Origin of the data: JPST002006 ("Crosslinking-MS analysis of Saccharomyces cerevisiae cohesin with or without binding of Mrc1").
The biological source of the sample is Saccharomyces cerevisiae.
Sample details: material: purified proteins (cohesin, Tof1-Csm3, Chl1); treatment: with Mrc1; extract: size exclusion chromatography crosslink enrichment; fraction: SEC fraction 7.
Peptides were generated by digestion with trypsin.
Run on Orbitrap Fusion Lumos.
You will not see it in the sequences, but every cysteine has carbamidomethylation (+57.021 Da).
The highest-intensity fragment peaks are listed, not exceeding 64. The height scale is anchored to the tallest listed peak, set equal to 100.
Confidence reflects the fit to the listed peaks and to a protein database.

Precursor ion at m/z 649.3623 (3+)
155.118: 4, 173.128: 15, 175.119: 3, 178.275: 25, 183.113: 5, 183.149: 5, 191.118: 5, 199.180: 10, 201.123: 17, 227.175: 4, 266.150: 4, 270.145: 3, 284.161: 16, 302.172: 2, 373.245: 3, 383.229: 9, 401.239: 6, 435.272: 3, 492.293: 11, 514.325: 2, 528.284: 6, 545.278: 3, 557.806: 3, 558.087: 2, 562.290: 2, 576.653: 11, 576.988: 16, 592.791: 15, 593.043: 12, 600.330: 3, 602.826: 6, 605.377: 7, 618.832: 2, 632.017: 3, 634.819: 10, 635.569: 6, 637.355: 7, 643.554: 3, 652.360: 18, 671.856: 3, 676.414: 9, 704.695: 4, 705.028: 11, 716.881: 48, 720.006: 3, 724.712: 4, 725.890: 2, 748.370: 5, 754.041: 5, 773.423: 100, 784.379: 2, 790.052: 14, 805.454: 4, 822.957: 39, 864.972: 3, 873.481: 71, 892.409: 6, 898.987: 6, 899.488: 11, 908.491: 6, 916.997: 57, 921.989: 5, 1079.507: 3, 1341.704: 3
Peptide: ISTVIEVNREEAIGFIR [very strong, 99%]
Calculated monoisotopic mass: 1945.0633 Da
Matched intensity: 65%
Backbone bonds with an ion: 13 of 16
Precursor neutral mass: 1945.065 Da
Stretches of unproven order: N8-E10, F15-I16
Ions assigned:
175.12  y1+
435.27  y3+
492.29  y4+
605.38  y5+
676.41  y6+
805.45  y7+
602.83  y10++
652.36  y11++
716.88  y12++
773.42  y13++
822.96  y14++
873.48  y15++
917.00  y16++
201.12  b2+
302.17  b3+
401.24  b4+
514.33  b5+
1341.70  b12+
864.97  y15-NH3++
908.49  y16-NH3++
183.11  b2-H2O+
284.16  b3-H2O+
383.23  b4-H2O+
173.13  a2+
373.25  a4+